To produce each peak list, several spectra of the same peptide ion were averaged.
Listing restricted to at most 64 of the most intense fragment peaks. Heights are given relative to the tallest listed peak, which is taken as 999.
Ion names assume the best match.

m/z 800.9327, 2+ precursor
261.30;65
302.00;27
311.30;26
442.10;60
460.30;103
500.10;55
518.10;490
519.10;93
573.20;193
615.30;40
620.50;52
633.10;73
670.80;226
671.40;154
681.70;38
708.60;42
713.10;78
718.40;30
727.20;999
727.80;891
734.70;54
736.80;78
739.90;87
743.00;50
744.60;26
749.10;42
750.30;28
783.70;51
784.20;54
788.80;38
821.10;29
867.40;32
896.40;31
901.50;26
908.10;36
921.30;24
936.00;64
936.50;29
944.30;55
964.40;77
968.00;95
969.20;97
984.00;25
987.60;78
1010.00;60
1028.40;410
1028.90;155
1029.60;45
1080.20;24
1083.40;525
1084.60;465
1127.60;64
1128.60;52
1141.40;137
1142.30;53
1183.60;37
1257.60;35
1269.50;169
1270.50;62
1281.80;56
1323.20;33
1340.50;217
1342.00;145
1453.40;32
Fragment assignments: {"b3-H2O": 302.00, "y4-H2O": 442.10, "y4": 460.30, "b5-H2O": 500.10, "b5": 518.10, "b5 isotope": 519.10, "y5": 573.20, "b6-H2O": 615.30, "b6": 633.10, "b10": 1028.40, "y10": 1083.40, "b11": 1141.40, "b11 isotope": 1142.30, "b12": 1269.50, "b12 isotope": 1270.50, "b13": 1340.50}
ID: ATFVVDPQGIIQAIE (prob. 99%)
Chemical formula: C73H117N17O23; Calculated monoisotopic mass: 1599.8508 Da; Backbone bonds with an ion: 6 of 14; Protein match: Alkyl hydroperoxide reductase C (ahpC, P0AE08); Protein positions: 121-135

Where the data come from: The analysed material came from Escherichia coli. Precursors were fragmented using CID. Fragment m/z values are accurate only to about 0.5.